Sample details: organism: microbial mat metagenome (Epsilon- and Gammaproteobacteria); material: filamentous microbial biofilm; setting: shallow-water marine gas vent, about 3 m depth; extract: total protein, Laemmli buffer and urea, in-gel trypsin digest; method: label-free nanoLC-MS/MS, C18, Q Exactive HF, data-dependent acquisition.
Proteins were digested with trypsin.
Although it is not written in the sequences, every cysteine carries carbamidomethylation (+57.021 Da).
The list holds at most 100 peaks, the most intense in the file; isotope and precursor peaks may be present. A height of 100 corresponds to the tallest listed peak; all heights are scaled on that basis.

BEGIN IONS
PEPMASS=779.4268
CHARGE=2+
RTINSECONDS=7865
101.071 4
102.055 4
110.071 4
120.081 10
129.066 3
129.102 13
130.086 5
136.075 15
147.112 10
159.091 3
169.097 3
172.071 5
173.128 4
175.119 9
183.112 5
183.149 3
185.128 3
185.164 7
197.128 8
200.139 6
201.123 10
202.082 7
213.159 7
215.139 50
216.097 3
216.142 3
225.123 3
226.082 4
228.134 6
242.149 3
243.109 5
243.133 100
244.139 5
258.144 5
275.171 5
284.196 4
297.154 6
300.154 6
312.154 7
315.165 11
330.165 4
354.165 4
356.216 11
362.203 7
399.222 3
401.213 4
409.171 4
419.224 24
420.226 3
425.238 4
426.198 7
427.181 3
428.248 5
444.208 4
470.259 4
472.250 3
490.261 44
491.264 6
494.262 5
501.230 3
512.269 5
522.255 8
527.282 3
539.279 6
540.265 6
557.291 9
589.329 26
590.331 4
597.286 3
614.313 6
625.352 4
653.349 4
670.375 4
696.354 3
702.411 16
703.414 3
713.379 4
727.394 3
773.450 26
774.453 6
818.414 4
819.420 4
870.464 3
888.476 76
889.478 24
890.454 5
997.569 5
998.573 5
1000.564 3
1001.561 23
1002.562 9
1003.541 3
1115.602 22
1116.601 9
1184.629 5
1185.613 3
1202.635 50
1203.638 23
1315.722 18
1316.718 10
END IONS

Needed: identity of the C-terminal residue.
It is lysine (K).

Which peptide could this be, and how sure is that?
IDITNIDALVAGSQK
Estimated probability: 90%
Not ruled out: IDTINIDALVAGSQK 10%
These differ by one swap of neighbours.

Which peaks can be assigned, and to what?
Imm-Q = 101.071 | y1-H2O+ = 129.102 | y1-NH3+ = 130.086 | y1+ = 147.112 | a2+ = 201.123 | int AGS = 216.097 | int VAG = 228.134 | y2-NH3+ = 258.144 | y2+ = 275.171 | int ALV = 284.196 | int IDA = 300.154 | int DIT-H2O = 312.154 | int VAGS = 315.165 | int DIT = 330.165 | y3+ = 362.203 | int DALV = 399.222 | y4-H2O+ = 401.213 | y4+ = 419.224 | y4+ M+1 = 420.226 | b4-H2O+ = 425.238 | int DITN = 444.208 | y5-H2O+ = 472.250 | y5+ = 490.261 | y5+ M+1 = 491.264 | b5-H2O+ = 539.279 | b5-NH3+ = 540.265 | b5+ = 557.291 | y6+ = 589.329 | y6+ M+1 = 590.331 | b6-NH3+ = 653.349 | b6+ = 670.375 | y7+ = 702.411 | y7+ M+1 = 703.414 | y8+ = 773.450 | y8+ M+1 = 774.453 | y9-H2O+ = 870.464 | y9+ = 888.476 | y9+ M+1 = 889.478 | y10+ = 1001.561 | y10+ M+1 = 1002.562 | y11+ = 1115.602 | y11+ M+1 = 1116.601

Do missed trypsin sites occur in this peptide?
None present.

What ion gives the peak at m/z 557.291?
m/z 557.291 is b5+: the first 5 residues (IDITN), charge 1+.